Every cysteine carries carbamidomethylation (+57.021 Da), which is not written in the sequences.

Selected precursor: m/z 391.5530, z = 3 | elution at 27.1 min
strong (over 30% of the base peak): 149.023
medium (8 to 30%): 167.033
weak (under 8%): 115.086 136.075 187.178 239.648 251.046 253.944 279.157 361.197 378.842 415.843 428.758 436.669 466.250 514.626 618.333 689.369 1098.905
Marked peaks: 361.197 y2, 618.333 y4, 689.369 y5, 466.250 y7++, 115.086 a2
ID: AAVELAKEWR
How sure: probable, 90%
Modified residues: none
Monoisotopic mass: 1171.6350 Da
Error: +1.9 ppm
Share of listed intensity explained: 6%
Cleavages seen: 4 of 9
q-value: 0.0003
Neutral mass: 1171.637 Da
Residues whose order the peaks leave open: A1-V3, E4-L5, K7-E8, W9-R10

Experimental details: Proteins were cut into peptides with trypsin. Spectra from Orbitrap Fusion Lumos, fragmentation method HCD.